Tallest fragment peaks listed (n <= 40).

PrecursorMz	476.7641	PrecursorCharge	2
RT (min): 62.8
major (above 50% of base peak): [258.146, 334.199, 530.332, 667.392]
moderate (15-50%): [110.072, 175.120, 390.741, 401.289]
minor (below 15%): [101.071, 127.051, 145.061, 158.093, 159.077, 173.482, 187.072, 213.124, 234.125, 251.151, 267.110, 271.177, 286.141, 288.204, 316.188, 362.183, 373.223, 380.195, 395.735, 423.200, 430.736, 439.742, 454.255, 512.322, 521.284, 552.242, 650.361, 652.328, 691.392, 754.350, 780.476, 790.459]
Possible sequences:
- (cam)-DLHELLR (85%)
Chemical formula: C41H69N13O13
Backbone bonds with an ion: 6 of 6
Observed mass: 951.514 Da
Order not fixed by the main ion series: none
Fragment assignments: [(175.120, "y_1+"), (288.204, "y_2+"), (401.289, "y_3+"), (530.332, "y_4+"), (667.392, "y_5+"), (334.199, "y_5++"), (780.476, "y_6+"), (390.741, "y_6++"), (286.141, "b_2+"), (423.200, "b_3+"), (552.242, "b_4+"), (158.093, "y_1-NH3+"), (271.177, "y_2-NH3+"), (512.322, "y_4-H2O+"), (650.361, "y_5-NH3+"), (145.061, "a_1+"), (258.146, "a_2+"), (251.151, "internal LH"), (267.110, "internal HE"), (362.183, "internal LHE-H2O"), (380.195, "internal LHE"), (110.072, "imm H")]

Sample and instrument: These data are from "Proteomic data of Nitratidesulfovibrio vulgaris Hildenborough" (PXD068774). The analysed material came from Nitratidesulfovibrio vulgaris str. Hildenborough. Sample conditions: strain: Hildenborough DSM 644; material: whole cell pellet; treatment: no sulfamethoxazole; dose: 0 µM; medium: hydrogen, acetate, sulfate; time: day 31, late stationary phase; extract: tryptic digest of crude extract. The peptides come from proteins digested with trypsin. The peptide ions were fragmented by HCD; the mass spectrometer was Orbitrap Fusion.